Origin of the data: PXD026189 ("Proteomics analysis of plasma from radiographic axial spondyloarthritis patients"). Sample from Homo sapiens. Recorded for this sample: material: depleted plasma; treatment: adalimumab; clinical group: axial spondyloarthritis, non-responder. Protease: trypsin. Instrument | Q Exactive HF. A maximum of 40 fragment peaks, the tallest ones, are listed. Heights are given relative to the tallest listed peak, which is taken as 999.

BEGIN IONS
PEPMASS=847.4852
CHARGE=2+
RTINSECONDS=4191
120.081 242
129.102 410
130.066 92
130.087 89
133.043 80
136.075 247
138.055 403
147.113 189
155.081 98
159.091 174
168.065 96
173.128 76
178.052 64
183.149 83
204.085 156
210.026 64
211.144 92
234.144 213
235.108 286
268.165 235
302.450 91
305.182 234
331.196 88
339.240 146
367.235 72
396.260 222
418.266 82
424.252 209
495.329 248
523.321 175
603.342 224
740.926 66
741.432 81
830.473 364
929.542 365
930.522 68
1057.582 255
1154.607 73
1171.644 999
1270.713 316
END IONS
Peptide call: GVGPLVNQVNINALASK (99%)
Modified residues: none
Formula: C74H128N22O23
Explained intensity: 66%
Backbone bonds with an ion: 10 of 16
Protein: Complement factor B (CFB, P00751)
Specificity: one end was not made by the enzyme
Residues whose order the peaks leave open: G1-G3, P4-L5, N7-Q8, N10-I11, N12-A13
Assigned peaks: 129.10 [a2], 130.09 [y1-NH3], 147.11 [y1], 155.08 [internal GP], 183.15 [internal PL-CO], 211.14 [internal PL], 234.14 [y2], 268.17 [internal GPL], 305.18 [y3], 367.24 [internal VGPL], 396.26 [a5], 418.27 [y4], 424.25 [b5], 495.33 [a6], 523.32 [b6], 603.34 [y6], 740.93 [y14^2+], 741.43 [y14^2+ iso1], 830.47 [y8], 929.54 [y9], 1154.61 [y11-NH3], 1171.64 [y11], 1270.71 [y12]